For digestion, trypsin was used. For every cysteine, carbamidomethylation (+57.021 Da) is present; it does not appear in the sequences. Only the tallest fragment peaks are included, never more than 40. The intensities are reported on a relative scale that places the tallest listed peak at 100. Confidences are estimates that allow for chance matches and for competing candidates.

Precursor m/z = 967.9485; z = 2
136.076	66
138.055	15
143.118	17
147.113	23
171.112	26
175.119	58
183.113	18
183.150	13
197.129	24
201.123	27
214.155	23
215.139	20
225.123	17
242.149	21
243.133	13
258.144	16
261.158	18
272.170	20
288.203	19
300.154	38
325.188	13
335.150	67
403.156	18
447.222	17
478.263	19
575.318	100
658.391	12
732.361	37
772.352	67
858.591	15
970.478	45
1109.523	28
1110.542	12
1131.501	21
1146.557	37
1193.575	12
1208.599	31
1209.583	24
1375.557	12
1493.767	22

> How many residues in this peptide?
The peptide has 16 residues.

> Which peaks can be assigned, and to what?
175.119 = y1; 335.150 = y2; 772.352 = y6; 1131.501 = y9; 1375.557 = y11; 171.112 = b2; 300.154 = b3; 447.222 = b4; 143.118 = a2

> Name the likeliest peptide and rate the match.
VAEFLEDMIDGHKDCR (confidence 90%)

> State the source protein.
Innexin (inx, G4V7R3), residues 165 to 180.

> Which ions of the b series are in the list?
b2, b3 and b4.

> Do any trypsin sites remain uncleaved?
1 left uncut: after K13.